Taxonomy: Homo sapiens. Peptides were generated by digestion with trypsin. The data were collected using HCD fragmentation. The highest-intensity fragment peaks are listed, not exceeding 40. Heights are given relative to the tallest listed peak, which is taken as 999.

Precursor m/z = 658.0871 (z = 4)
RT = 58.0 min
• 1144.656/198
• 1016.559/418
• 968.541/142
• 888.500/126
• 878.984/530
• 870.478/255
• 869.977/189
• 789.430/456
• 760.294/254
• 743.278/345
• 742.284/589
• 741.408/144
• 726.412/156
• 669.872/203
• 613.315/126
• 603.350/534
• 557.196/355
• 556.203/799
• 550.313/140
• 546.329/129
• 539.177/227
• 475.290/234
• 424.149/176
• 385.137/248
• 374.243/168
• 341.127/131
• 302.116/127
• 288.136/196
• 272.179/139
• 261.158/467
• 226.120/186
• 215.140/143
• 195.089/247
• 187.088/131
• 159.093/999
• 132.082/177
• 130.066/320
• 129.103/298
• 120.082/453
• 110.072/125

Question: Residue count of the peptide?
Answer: It contains 25 residues.

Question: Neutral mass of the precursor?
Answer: 2628.319 Da, which is the difference m/z − 1.00728 multiplied by 4.

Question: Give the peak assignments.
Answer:
  261.158 y2 +NK
  374.243 y3 +L
  475.290 y4 +T
  546.329 y5 +A
  603.350 y6 +G
  789.430 y7 +W
  888.500 y8 +V
  1016.559 y10 +GA
  1144.656 y11 +K
  669.872 y13++ +GH
  726.412 y14++ +L
  878.984 y17++ +GTF
  760.294 b7
  129.103 y1-H2O
  869.977 y17-H2O++
  385.137 b4-NH3
  556.203 b6-H2O
  742.284 b7-H2O
  195.089 GH internal
  215.140 TL internal
  302.116 DW internal
  110.072 imm(H)
  120.082 imm(F)
  159.093 imm(W)
  870.478 y17-H2O++ 13C

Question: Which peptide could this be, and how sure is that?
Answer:
- QGDTGDWIGTFLGHKGAVWGATLNK	secure

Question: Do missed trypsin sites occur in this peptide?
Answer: Cleavage was missed after K15, for a total of 1.